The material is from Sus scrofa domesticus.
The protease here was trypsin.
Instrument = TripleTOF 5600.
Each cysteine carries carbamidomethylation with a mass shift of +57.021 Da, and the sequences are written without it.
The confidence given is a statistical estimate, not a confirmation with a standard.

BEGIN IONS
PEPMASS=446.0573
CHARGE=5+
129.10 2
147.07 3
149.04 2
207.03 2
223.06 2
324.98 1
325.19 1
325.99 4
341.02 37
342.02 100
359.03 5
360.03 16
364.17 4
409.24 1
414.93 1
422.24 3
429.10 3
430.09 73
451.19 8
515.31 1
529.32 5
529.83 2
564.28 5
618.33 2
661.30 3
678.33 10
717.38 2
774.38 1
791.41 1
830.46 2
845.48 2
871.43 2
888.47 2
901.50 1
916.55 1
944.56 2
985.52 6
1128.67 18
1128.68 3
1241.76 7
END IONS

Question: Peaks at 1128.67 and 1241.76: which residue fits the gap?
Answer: The step is 113.09; leucine or isoleucine (L/I) has residue mass 113.08 and matches it.

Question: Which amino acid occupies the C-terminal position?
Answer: It is lysine (K).

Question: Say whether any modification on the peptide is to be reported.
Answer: None to report.

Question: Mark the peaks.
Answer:
ion	m/z
y3	364.17
y4	451.19
y5	564.28
y6	678.33
y7	791.41
y8	888.47
y9	985.52
b7	845.48
b8	944.56
b9 2+	529.32
b10	1128.67
b11	1241.76
y1-H2O	129.10
y6-NH3	661.30
y7-NH3	774.38
y8-NH3	871.43
a8	916.55
int(PLN)	325.19
int(PPLN)	422.24

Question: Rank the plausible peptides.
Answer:
1) VKPHFHVVLAIPPLNLSCGK (confidence 0.99)

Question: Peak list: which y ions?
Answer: y3, y4, y5, y6, y7, y8 and y9.